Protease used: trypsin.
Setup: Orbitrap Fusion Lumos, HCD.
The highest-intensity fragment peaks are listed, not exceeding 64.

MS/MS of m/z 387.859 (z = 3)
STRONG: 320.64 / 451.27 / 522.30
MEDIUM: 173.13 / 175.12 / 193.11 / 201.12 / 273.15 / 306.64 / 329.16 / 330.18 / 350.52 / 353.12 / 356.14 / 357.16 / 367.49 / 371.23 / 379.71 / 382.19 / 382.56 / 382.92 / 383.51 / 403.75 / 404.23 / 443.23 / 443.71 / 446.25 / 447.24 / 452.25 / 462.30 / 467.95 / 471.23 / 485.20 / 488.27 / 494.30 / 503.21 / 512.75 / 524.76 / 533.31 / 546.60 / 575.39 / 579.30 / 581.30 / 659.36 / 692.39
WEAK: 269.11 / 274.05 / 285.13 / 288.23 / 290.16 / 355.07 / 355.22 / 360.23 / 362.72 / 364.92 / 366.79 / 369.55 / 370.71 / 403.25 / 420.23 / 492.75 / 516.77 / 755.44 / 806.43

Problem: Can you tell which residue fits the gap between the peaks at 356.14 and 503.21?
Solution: The peaks are 147.07 apart, matching phenylalanine (F) with residue mass 147.07.

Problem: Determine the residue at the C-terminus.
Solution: That is arginine (R).

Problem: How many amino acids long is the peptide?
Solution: It has 9 residues.

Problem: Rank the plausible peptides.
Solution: HMSFHAYIR 0.99

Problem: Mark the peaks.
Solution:
175.12  y1
269.11  b2
320.64  b5(2+)
330.18  y5(2+)
356.14  b3
447.24  y7(2+)
451.27  y3
485.20  b4-18
503.21  b4
512.75  y8(2+)
522.30  y4
659.36  y5
806.43  y6

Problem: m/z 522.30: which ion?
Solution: The identity of the m/z 522.30 peak is y4: the last 4 residues (AYIR), charge 1+.

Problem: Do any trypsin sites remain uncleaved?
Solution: None were missed.

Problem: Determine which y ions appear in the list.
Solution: y1, y3, y4, y5, y6, y7 and y8.

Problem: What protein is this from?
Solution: Nuclear protein localization protein 4 homolog (NPLOC4, Q8TAT6), residues 161 to 169.